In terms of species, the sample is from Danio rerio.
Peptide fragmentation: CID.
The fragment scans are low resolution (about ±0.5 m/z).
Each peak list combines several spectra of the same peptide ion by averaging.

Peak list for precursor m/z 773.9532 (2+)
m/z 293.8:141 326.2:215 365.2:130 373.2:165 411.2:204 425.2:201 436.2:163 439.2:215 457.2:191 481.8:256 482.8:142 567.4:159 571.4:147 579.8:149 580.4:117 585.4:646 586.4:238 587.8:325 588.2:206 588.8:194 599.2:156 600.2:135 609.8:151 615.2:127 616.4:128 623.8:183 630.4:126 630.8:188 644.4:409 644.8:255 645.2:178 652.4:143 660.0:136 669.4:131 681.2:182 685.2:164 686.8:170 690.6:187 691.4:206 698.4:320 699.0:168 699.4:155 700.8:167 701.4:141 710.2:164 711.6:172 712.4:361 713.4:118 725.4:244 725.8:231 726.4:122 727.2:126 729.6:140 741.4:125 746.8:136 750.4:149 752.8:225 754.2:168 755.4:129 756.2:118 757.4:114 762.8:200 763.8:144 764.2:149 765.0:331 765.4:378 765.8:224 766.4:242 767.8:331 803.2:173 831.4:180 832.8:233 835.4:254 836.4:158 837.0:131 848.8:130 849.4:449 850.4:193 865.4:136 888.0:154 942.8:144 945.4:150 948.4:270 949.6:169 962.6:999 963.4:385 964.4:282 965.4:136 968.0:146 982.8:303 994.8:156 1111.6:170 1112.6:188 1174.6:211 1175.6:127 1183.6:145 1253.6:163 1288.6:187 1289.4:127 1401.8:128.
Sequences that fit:
#1 PPVAAYLHIPDIIK: secure
Monoisotopic mass: 1545.8919 Da
Bonds covered: 9 of 13
Interpreted peaks:
b9: 962.6
y5: 585.4
b8: 849.4
b12(2+): 644.4
b9 iso1: 963.4
prec-H2O(2+): 765.4
b7: 712.4
b11(2+): 587.8
y6: 698.4
y8: 948.4
y7: 835.4
y5 iso1: 586.4
b11: 1174.6
b8 iso1: 850.4
b8-H2O: 831.4
y9: 1111.6
y8 iso1: 949.6
y3: 373.2
y11: 1253.6
b5: 436.2
y7 iso1: 836.4
b6: 599.2
b4: 365.2
b11 iso1: 1175.6
b7 iso1: 713.4